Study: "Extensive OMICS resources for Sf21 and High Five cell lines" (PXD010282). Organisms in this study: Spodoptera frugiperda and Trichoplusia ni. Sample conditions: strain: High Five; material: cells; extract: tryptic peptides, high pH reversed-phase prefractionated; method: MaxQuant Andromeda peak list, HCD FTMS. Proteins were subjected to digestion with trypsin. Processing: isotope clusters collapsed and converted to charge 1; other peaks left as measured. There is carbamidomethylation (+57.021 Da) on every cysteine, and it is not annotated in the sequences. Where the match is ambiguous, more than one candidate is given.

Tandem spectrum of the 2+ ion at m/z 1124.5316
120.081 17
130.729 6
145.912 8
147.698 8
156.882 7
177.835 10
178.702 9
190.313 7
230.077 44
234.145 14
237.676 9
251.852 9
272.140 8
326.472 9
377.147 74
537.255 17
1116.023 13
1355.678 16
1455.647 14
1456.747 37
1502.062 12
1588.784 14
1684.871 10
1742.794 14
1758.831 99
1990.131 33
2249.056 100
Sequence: NDFLGNMTTTSRPYISSESK, probability 0.90
Chemical formula: C95H150N26O35S
Calculated monoisotopic mass: 2247.0478 Da
Precursor error: +0.4 ppm
Intensity explained: 48%
Cleavages seen: 6 of 19
Measured neutral mass: 2247.049 Da
Ions assigned: F immonium 120.081; b2 230.077; y2 234.145; b3 377.147; y5 537.255; prec-NH3++ 1116.023; y12 1355.678; y16 1758.831